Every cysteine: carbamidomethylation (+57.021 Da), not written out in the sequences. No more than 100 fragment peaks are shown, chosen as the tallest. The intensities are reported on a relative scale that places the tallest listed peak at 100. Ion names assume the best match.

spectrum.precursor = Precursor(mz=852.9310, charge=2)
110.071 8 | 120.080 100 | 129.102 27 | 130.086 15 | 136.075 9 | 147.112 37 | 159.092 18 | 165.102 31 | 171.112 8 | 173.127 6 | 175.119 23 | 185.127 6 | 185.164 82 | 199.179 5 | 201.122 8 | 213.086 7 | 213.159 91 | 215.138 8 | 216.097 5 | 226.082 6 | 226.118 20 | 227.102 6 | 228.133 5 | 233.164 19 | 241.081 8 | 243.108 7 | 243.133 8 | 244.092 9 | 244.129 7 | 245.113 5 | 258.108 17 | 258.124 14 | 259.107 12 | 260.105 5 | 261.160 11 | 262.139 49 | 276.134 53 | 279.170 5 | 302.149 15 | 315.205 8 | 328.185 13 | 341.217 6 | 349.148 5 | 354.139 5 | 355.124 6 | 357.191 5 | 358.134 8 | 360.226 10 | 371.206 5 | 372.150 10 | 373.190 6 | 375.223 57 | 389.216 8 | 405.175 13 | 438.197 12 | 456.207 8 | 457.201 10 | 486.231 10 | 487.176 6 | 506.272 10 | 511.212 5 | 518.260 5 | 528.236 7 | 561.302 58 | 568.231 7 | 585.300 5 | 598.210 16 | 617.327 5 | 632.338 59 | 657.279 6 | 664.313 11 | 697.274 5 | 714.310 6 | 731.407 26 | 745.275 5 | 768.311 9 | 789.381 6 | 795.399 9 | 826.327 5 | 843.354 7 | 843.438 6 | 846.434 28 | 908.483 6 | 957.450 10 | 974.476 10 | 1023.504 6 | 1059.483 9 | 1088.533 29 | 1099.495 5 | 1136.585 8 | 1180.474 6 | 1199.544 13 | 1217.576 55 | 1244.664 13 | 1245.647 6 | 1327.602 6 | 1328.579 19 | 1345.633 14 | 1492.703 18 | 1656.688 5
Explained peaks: 120.080 immonium F; 213.159 b2; 185.164 a2; 632.338 y5; 561.302 y4; 375.223 y3; 1217.576 y10; 276.134 int. FQ; 262.139 y2; 147.112 y1; 1088.533 y9; 846.434 y7; 129.102 y1-H2O; 731.407 y6; 233.164 int. LF-CO; 159.092 immonium W; 1492.703 y12; 258.108 int. QE; 130.086 y1-NH3; 1345.633 y11; 258.124 int. AW; 405.175 int. FQE; 664.313 y11-H2O++; 261.160 int. LF; 372.150 int. QEN; 360.226 b3; 486.231 int. AWLD; 457.201 int. NQDV; 244.092 int. EN; 358.134 int. NQD; 389.216 int. LFQ; 171.112 int. VA; 243.108 int. NQ; 244.129 y2-H2O; 226.082 int. EN-H2O; 487.176 int. ENQD; 354.139 int. QEN-H2O; 216.097 int. EN-CO; 518.260 int. LFQE; 245.113 y2-NH3; 617.327 b5; 357.191 int. VAW; 371.206 int. AWL
Interpretation: VLFQENQDVAWLDK 99%
Calculated mass: 1703.8519 Da
Protein: Vacuolar protein sorting-associated protein 53 homolog (VPS53, Q5VIR6)
Location: 270-283
Taxon: Homo sapiens
Measured neutral mass: 1703.847 Da

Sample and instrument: The analysed material came from Homo sapiens. Experimental condition: clinical group: histologically normal; time: adult; material: B cells; extract: basic reversed-phase peptide fractionation; method: basic reversed-phase fractionation, LTQ Orbitrap Elite; fraction: 17. Peptide fragmentation: HCD.